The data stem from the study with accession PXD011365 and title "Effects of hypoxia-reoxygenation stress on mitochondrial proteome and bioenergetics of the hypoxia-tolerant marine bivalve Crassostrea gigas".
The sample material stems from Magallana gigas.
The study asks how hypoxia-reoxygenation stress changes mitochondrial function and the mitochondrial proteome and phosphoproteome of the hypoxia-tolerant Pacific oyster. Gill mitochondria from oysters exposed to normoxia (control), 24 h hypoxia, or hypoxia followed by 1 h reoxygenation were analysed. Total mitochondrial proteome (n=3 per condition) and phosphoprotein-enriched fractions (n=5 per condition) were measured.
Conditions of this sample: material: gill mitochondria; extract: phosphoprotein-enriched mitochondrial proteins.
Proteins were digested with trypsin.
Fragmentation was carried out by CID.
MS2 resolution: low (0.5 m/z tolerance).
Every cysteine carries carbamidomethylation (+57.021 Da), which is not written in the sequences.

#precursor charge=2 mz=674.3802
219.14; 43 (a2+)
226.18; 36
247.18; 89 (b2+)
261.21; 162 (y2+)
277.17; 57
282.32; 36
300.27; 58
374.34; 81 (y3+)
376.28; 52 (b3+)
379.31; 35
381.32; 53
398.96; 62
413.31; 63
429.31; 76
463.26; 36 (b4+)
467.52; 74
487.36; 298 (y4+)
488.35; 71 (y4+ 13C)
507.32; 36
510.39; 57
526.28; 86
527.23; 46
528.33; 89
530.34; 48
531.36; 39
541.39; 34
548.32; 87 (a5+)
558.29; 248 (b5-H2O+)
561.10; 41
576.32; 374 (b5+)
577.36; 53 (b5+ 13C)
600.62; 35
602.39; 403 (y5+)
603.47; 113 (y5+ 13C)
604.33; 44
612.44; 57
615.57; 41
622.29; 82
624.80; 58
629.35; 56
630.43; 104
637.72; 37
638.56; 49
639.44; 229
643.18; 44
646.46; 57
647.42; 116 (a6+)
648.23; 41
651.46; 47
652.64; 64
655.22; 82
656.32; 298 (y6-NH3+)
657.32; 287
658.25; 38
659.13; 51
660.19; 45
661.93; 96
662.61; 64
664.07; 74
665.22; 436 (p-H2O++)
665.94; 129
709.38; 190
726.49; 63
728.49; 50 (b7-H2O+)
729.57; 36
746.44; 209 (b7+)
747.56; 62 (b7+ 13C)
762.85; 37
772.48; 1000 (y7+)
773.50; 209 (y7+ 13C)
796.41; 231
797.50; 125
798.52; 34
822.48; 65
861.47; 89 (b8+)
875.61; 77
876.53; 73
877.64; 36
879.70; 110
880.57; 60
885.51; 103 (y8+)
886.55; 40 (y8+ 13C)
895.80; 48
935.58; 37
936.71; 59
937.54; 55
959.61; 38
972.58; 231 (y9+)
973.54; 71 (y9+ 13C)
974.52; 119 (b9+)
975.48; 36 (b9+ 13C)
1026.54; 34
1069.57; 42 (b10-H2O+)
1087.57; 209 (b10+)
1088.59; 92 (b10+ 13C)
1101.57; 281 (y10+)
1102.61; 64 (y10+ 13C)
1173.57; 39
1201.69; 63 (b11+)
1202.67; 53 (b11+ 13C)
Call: VFESLVADLINK
Conf.: 0.99
Formula: C62H102N14O19; Calculated mass: 1346.7446 Da; Precursor mass error: +0.9 ppm; Share of listed intensity explained: 58%; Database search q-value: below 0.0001; Observed mass: 1346.746 Da